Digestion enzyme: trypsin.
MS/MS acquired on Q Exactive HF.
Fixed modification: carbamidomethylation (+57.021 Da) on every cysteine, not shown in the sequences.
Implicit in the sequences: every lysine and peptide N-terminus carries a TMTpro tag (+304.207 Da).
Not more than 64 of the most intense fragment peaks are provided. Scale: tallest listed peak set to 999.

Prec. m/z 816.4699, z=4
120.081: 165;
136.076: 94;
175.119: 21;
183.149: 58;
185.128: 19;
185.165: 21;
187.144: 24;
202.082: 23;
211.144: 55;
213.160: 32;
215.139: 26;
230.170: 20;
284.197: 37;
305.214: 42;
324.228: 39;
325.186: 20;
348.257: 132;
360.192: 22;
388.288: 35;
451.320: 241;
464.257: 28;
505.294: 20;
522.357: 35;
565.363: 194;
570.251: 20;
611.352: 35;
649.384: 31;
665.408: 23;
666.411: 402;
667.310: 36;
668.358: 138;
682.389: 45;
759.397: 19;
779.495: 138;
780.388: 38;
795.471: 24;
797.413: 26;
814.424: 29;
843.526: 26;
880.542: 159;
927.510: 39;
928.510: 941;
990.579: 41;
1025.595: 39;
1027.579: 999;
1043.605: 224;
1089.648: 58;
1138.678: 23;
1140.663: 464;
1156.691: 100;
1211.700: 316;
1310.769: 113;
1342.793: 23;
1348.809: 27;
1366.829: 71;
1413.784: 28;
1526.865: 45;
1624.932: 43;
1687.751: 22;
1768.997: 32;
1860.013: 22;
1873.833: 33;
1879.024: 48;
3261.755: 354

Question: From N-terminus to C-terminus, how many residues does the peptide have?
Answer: Residue count: 24.

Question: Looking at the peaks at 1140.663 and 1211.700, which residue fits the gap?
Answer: It works out to 71.037, which fits alanine (A) (residue mass 71.037).

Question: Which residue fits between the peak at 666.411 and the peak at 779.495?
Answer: The gap equals 113.084 and corresponds to leucine or isoleucine (L/I), which has a residue mass of 113.084.

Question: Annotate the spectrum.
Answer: y(1) +K 451.32 | y(2) +N 565.36 | y(3) +T 666.41 | y(4) +L 779.50 | y(5) +T 880.54 | y(6) +Y 1043.61 | y(7) +I 1156.69 | y(9) +PI 1366.83 | b(2) +AE 505.29 | b(3) +Y 668.36 | b(5) +FL 928.51 | b(6) +V 1027.58 | b(7) +L 1140.66 | b(8) +A 1211.70 | b(9) +V 1310.77 | b(12) +LNS 1624.93 | y(3)-NH3 649.38 | y(6)-H2O 1025.60 | y(7)-H2O 1138.68 | y(9)-H2O 1348.81 | b(4)-H2O 797.41 | b(15)-H2O 1879.02 | a(1) 348.26 | int PI-CO 183.15 | int LA 185.13 | int LV-CO 185.17 | int TL-CO 187.14 | int NS 202.08 | int PI 211.14 | int LV 213.16 | int TL 215.14 | int VLA 284.20 | int PII 324.23 | int NPI 325.19 | imm. F 120.08 | imm. Y 136.08 | tag ion 305.21

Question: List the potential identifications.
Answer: AEYFLVLAVLNSGTNPIIYTLTNK 99%

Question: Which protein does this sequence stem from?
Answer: Sphingosine 1-phosphate receptor 1 (S1pr1, P48303), residues 294 to 317.

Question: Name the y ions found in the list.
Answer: y1, y2, y3, y4, y5, y6, y7 and y9.

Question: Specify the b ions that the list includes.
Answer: b2, b3, b5, b6, b7, b8, b9 and b12.